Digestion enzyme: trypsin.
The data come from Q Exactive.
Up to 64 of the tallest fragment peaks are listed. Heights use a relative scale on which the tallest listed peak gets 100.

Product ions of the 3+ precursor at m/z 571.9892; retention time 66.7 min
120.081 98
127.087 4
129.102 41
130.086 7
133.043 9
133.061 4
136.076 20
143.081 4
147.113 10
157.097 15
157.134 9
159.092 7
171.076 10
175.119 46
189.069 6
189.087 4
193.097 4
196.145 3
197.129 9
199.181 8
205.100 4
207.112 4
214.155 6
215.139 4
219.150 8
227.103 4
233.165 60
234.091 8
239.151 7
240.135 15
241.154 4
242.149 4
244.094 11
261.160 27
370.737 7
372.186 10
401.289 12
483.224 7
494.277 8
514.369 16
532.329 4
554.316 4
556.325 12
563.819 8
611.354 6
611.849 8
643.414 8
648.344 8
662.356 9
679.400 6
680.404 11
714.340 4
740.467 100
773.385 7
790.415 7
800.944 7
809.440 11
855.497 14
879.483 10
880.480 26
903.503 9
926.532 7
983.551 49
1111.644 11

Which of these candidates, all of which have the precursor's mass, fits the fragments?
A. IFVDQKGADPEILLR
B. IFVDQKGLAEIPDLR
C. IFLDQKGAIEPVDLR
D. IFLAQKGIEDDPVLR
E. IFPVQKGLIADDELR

A, peptide IFVDQKGADPEILLR.

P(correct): 99%
Peak identities: 175.119 [y(1)] | 401.289 [y(3)] | 514.369 [y(4)] | 643.414 [y(5)] | 740.467 [y(6)] | 370.737 [y(6) 2+] | 855.497 [y(7)] | 926.532 [y(8)] | 983.551 [y(9)] | 1111.644 [y(10)] | 556.325 [y(10) 2+] | 800.944 [y(14) 2+] | 261.160 [b(2)] | 611.354 [y(11)-H2O 2+] | 611.849 [y(11)-NH3 2+] | 233.165 [a(2)] | 227.103 [internal PE] | 244.094 [internal DQ] | 372.186 [internal DQK] | 120.081 [immonium F]